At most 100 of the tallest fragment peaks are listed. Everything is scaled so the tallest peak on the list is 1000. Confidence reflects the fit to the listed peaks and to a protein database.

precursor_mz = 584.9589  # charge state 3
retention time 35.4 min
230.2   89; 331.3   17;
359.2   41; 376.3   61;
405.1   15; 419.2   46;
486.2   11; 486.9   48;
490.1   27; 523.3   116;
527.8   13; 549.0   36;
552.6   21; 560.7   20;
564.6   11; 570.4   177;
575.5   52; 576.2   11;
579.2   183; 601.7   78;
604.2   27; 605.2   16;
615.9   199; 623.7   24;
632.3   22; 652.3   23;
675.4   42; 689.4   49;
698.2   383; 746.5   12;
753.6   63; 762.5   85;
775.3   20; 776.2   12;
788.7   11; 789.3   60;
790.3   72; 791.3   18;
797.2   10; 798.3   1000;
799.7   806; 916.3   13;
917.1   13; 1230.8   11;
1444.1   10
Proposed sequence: no reliable match

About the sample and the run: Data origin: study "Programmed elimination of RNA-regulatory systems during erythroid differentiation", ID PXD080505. Species listed for the study: Homo sapiens and Mus musculus. The study asks how the CTLH (GID) ubiquitin ligase complex, directed by YPEL5, eliminates RNA-regulatory proteins during late erythropoiesis. These runs are the 12 basic reversed-phase fractions of one TMT-multiplexed proteomics experiment on sorted blood reticulocytes, apparently comparing mice deficient in UBE2H or MAEA (CTLH pathway components) with controls. Recorded for this sample: material: sorted blood reticulocytes; method: TMT multiplexed, SPS-MS3 with FAIMS; fraction: BPRP fraction 02. Proteolysis: trypsin. Fragmentation technique: CID. Expect fragment mass errors of up to 0.5 m/z.